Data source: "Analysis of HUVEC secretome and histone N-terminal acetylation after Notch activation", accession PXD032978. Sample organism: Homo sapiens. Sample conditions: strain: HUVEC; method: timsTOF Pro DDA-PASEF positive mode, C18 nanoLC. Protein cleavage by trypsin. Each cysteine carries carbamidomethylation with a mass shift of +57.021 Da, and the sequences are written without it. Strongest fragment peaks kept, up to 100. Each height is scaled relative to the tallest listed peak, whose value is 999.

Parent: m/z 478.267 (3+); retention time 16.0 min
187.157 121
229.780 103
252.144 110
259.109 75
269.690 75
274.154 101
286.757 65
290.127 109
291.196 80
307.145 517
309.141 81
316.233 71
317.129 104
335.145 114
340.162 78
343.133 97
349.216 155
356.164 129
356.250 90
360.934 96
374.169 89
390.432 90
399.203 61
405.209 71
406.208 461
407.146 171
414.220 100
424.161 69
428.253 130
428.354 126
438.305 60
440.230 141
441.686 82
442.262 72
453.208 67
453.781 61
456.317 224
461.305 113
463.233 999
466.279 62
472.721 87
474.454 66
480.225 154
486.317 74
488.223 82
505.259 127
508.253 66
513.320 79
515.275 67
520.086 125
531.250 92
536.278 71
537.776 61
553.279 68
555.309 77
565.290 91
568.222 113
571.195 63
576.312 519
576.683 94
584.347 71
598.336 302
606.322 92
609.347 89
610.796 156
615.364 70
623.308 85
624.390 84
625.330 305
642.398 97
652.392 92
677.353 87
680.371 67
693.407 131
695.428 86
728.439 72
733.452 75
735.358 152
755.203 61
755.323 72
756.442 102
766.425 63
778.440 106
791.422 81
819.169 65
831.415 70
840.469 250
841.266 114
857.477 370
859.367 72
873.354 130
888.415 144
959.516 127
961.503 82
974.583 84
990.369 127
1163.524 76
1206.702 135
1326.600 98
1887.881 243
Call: TIKLWNTLGVCK
Reliability: 90%
PTMs: only the fixed ones; Formula: C65H109N17O17S; Theoretical neutral mass: 1431.7908 Da; Explained intensity: 32%; Bonds covered: 7 of 11; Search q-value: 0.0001; Order taken from the database: T1-L4, C11-K12
Annotation: 307.145 -> y2, 317.129 -> internal GVC, 406.208 -> y3, 438.305 -> b4-H2O, 456.317 -> b4, 463.233 -> y4, 576.312 -> y5, 624.390 -> b5-H2O, 642.398 -> b5, 677.353 -> y6, 728.439 -> a6, 756.442 -> b6, 791.422 -> y7, 840.469 -> b7-NH3, 857.477 -> b7